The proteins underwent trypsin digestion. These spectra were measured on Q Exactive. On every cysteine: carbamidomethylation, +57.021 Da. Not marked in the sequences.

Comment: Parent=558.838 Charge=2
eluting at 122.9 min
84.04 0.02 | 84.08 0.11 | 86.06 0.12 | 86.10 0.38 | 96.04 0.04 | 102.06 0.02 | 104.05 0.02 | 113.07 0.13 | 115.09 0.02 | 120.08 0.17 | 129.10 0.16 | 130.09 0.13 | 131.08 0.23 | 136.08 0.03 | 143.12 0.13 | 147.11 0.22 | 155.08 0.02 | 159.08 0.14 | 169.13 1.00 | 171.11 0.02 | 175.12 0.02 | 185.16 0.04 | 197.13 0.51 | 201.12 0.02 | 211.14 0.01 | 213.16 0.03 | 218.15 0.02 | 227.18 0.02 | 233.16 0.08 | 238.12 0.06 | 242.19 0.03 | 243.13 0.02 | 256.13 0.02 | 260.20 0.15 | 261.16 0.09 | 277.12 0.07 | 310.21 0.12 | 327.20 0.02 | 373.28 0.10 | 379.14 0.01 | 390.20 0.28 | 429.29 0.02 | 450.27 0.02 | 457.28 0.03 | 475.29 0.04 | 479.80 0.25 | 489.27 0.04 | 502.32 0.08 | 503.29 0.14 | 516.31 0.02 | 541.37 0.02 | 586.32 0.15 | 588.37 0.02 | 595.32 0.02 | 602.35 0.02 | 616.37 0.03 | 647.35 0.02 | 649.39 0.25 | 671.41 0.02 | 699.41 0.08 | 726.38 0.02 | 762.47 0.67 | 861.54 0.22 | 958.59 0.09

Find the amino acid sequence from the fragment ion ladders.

The precursor m/z of 558.838 at charge 2+ translates to a neutral mass of 1115.661 Da.

y series, read from the C-terminus, beginning at water plus a proton (19.018):
y1 147.11: +128.09 = K
y2 260.20: +113.09 = L/I
y3 373.28: +113.08 = L/I
y4 502.32: +129.04 = E
y5 649.39: +147.07 = F
y6 762.47: +113.08 = L/I
y7 861.54: +99.07 = V
y8 958.59: +97.05 = P
From the end of the y ladder to the whole peptide (MH+): 158.08 = a gap, perhaps A + S, or G + T

b series | from N-terminus | start H+ (1.007):
b2 159.08: +158.07 = a gap, perhaps A + S, or G + T
b3 256.13: +97.05 = P

Together the steps give <gap 158.07>PVLFELLK, with each open stretch written as its mass. Each L may be isoleucine.

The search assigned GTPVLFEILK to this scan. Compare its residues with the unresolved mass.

158.07 Da is GT, whose residues add up to 158.069.
The whole peptide comes to 1115.659 Da, against 1115.661 measured.

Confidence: very high, 99%
Annotation:
- 84.04: imm. E-H2O
- 84.08: imm. K-NH3
- 86.10: imm. L/I
- 102.06: imm. E
- 120.08: imm. F
- 129.10: y1-H2O
- 130.09: y1-NH3
- 131.08: a2
- 147.11: y1
- 159.08: b2
- 169.13: PV-CO internal
- 185.16: VL-CO internal
- 197.13: PV internal
- 213.16: VL internal
- 227.18: IL internal
- 233.16: LF-CO internal
- 238.12: b3-H2O
- 242.19: y2-H2O
- 243.13: EI internal
- 256.13: b3
- 260.20: y2
- 261.16: LF internal
- 277.12: FE internal
- 310.21: PVL internal
- 373.28: y3
- 390.20: LFE internal
- 450.27: b5-H2O
- 457.28: PVLF internal
- 479.80: y8^2
- 489.27: VLFE internal
- 502.32: y4
- 503.29: LFEI internal
- 586.32: PVLFE internal
- 649.39: y5
- 699.41: PVLFEI internal
- 726.38: b7-H2O
- 762.47: y6
- 861.54: y7
- 958.59: y8